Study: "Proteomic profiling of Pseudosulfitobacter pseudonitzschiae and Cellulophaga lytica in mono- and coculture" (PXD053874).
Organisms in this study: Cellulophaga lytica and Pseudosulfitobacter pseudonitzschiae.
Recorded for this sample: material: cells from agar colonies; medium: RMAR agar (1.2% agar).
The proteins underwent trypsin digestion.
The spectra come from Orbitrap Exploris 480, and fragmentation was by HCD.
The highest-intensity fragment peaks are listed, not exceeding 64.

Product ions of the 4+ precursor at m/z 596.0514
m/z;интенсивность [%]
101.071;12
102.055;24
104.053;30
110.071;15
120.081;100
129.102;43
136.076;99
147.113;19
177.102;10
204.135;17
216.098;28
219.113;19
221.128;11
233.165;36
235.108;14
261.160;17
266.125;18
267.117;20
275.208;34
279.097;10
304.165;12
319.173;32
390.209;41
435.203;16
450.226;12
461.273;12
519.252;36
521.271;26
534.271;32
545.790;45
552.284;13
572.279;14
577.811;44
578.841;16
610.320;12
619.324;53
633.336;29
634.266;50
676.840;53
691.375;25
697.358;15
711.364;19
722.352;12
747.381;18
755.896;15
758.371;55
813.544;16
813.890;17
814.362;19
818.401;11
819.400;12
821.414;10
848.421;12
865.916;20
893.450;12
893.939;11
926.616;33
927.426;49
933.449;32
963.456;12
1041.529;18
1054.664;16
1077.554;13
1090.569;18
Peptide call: VGFFTVSQYDFGSDELKADKK - 99%
Molecular formula: C109H161N25O35
Calculated monoisotopic mass: 2380.1587 Da
Matched intensity: 46%
Backbone bonds with an ion: 10 of 20
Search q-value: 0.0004
Protein: Zinc-dependent metalloprotease (Celly_1656, F0RAS4)
Organism: Cellulophaga lytica
Interpreted peaks:
  101.071 imm. Q
  102.055 imm. E
  120.081 imm. F
  129.102 a(2)
  136.076 imm. Y
  147.113 y(1)
  216.098 internal-SQ
  275.208 y(2)
  279.097 internal-YD
  304.165 b(3)
  461.273 y(4)
  534.271 b(5)-H2O
  545.790 y(10)++
  552.284 b(5)
  610.320 y(11)-H2O++
  619.324 y(11)++
  633.336 b(6)-H2O
  676.840 y(12)++
  758.371 y(13)++
  813.890 y(14)-NH3++
  865.916 y(15)++
  1090.569 y(10)
Likely interfering peptide: YMTDRFLPDKAIDALDEAGSR, charge 4, m/z 596.80; its peaks: y(3) 319.173, y(4) 390.209, y(5) 519.252, y(8) 818.401